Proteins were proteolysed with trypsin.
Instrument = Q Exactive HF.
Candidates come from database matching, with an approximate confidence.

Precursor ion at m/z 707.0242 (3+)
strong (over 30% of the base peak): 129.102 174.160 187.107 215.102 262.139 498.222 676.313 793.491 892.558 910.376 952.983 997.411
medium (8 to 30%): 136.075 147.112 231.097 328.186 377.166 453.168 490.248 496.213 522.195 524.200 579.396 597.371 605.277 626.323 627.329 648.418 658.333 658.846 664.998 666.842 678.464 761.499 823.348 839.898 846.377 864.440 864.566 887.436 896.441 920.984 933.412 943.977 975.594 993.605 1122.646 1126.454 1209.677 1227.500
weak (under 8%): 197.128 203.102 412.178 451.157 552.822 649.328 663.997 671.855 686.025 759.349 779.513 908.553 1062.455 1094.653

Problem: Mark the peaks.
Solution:
  129.102 y1-H2O
  147.112 y1
  187.107 a2
  197.128 int(PV)
  203.102 int(TE-CO)
  215.102 b2
  231.097 int(TE)
  262.139 y2
  328.186 b3
  377.166 y3
  412.178 y7^2
  490.248 y4
  552.822 b10-H2O^2
  597.371 b5
  605.277 y5
  676.313 y6
  759.349 y7-CH4SO
  793.491 b7
  823.348 y7
  839.898 y15^2
  846.377 y8-CH4SO
  864.440 y16-CH4SO^2
  864.566 a8
  887.436 y16-H2O^2
  892.558 b8
  896.441 y16^2
  910.376 y8
  920.984 y17-CH4SO^2
  933.412 y9-CH4SO
  943.977 y17-H2O^2
  952.983 y17^2
  975.594 b9-H2O
  993.605 b9
  997.411 y9
  1062.455 y10-CH4SO
  1094.653 a10
  1122.646 b10
  1126.454 y10
  1209.677 b11
  1227.500 y11

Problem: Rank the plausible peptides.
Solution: DVILRPVVTESSM(ox)ADLDDK (99%)

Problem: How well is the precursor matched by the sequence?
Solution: A theoretical m/z of 707.0244 puts the error at -0.3 ppm.